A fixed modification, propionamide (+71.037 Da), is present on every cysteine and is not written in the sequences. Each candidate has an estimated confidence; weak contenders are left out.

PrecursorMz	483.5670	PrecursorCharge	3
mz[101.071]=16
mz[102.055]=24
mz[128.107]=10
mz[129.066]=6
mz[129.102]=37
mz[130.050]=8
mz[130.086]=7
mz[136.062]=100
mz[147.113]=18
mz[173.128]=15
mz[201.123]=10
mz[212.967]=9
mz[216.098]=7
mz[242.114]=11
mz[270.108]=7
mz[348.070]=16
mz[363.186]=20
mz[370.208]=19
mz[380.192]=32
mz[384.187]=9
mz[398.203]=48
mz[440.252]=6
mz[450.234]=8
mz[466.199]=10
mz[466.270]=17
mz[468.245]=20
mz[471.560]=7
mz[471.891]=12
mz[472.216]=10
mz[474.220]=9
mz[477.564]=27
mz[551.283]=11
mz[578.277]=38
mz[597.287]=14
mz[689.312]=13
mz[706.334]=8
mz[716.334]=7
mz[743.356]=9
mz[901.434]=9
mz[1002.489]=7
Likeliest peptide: QDKIEEQSQSEK (0.90)
Molecular formula: C58H97N17O26; Precursor mass error: +0.1 ppm; Share of listed intensity explained: 40%; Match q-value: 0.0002; Protein: Ceramide transfer protein (CERT1, Q9GKI7); Species: Bos taurus; Measured neutral mass: 1447.679 Da; Stretches of unproven order: Q1-E6, S8-Q9, S10-E11
Peak identities:
101.071	a1
102.055	imm E
129.102	y1-H2O
130.086	y1-NH3
147.113	y1
216.098	a2
363.186	y3
468.245	b4-NH3
474.220	y4-NH3
477.564	p-H2O+++
578.277	y5
597.287	b5-NH3
689.312	y6-NH3
706.334	y6
743.356	b6

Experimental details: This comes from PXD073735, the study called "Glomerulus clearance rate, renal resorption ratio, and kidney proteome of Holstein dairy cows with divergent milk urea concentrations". Taxon: Bos taurus. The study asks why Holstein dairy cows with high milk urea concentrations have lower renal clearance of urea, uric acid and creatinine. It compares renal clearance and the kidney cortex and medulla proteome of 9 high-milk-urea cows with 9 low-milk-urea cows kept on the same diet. Conditions of this sample: strain: German Holstein; material: kidney cortex and medulla; medium: total mixed ration, 15% crude protein. Proteolysis: trypsin. Spectra were acquired on Q Exactive HF.